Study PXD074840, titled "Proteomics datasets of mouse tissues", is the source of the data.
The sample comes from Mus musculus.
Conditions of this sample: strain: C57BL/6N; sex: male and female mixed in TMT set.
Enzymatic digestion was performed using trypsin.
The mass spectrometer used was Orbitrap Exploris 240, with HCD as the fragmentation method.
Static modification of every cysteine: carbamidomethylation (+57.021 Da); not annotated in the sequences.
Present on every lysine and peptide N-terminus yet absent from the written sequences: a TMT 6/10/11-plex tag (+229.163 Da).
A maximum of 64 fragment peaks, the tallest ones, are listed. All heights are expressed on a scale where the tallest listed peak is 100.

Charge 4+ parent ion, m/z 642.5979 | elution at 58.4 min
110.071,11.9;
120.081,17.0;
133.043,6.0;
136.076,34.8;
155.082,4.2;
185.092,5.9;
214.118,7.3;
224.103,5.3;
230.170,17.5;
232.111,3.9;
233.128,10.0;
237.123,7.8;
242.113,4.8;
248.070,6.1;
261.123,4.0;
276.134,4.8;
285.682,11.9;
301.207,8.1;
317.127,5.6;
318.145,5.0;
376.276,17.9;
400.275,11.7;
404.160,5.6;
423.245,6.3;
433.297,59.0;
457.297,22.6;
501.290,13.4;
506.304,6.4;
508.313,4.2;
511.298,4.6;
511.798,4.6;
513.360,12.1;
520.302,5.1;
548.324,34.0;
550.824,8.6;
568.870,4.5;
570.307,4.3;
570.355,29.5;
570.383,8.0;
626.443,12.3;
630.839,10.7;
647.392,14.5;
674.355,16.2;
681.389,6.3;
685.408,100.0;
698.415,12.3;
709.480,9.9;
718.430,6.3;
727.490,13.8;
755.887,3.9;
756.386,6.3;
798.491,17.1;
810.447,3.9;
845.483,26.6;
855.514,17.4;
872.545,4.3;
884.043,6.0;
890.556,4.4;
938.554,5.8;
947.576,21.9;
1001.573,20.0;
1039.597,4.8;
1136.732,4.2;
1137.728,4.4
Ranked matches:
  AVGIDLGTTYSCVGVFQHGK - high, 99%
Molecular formula: C109[13C]8H185N27[15N]2O33S | Precursor error: +0.2 ppm | Cleavages seen: 17 of 19 | Protein: Heat shock cognate 71 kDa protein (Hspa8, P63017) | Residues: 6-25 | Organism: Mus musculus | Specificity: one end was not made by the enzyme | Residues whose order the peaks leave open: G14-V15
Fragment matches: imm. H = 110.071 | imm. F = 120.081 | imm. C(cam) = 133.043 | imm. Y = 136.076 | intact tag = 230.170 | internal SC = 248.070 | internal FQ = 276.134 | y3²⁺ = 285.682 | b1 = 301.207 | internal CVG = 317.127 | y1 = 376.276 | b2 = 400.275 | internal SCVG = 404.160 | y5²⁺ = 423.245 | y2 = 433.297 | b3 = 457.297 | y7²⁺ = 501.290 | y8²⁺ = 550.824 | y3 = 570.355 | b4 = 570.383 | y9²⁺ = 630.839 | y10²⁺ = 674.355 | y4-NH3 = 681.389 | b5 = 685.408 | y4 = 698.415 | y11²⁺ = 755.887 | y11²⁺ M+1 = 756.386 | b6 = 798.491 | y5 = 845.483 | b7 = 855.514 | b8-H2O = 938.554 | y7 = 1001.573 | b9-H2O = 1039.597